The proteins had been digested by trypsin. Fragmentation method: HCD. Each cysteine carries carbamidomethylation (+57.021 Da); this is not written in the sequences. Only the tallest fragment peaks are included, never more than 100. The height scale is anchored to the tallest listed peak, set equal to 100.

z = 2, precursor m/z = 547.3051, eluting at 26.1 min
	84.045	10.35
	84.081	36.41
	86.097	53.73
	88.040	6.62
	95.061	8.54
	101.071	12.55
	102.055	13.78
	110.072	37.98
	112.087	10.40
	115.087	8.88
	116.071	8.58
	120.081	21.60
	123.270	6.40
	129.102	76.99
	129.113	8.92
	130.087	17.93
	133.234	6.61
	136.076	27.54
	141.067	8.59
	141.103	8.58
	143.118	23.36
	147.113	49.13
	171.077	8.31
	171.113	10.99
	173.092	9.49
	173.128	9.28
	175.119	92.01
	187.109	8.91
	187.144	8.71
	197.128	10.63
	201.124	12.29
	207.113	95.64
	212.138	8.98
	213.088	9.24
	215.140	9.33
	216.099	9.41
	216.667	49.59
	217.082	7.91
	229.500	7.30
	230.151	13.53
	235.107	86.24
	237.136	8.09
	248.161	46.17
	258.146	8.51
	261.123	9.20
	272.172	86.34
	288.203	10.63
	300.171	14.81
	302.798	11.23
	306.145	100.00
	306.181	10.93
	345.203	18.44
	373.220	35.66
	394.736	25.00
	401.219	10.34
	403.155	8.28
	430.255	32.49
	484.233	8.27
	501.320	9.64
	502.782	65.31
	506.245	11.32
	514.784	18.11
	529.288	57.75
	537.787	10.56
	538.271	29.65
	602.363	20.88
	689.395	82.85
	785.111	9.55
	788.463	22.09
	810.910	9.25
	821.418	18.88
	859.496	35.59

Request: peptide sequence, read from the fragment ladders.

Charge 2+ and m/z 547.3051 put the neutral mass of the precursor at 1092.596 Da.

y series from the C-terminal end, starting value H2O + H+ (19.018):
y1 175.119: +156.101 = R
y3 373.220: +198.101 = a gap that could be P + T
y4 501.320: +128.100 = K
y5 602.363: +101.043 = T
y6 689.395: +87.032 = S
y7 788.463: +99.068 = V
y8 859.496: +71.033 = A
Taking the last y ion from MH+ leaves 234.11 = a gap that could be A + Y, or F + S, or H + P

b ladder, read from the N-terminal end, beginning with a proton (1.007):
b2 235.107: +234.100 = a gap that could be A + Y, or F + S, or H + P
b3 306.145: +71.038 = A

Together the steps give [234.100]AVSTK[198.101]R, with each open stretch written as its mass.

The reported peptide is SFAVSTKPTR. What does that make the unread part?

234.100 Da is SF, whose residues add up to 234.100.
198.101 Da is PT, whose residues add up to 198.100.
Peptide mass: 1092.593 Da (calculated).

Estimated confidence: 99%
Identified fragments: 175.119 y1+, 373.220 y3+, 501.320 y4+, 602.363 y5+, 689.395 y6+, 345.203 y6++, 788.463 y7+, 394.736 y7++, 859.496 y8+, 430.255 y8++, 235.107 b2+, 306.145 b3+, 207.113 a2+, 258.146 int. AVS, 84.081 imm K-NH3, 112.087 imm R-NH3, 120.081 imm F, 129.113 imm R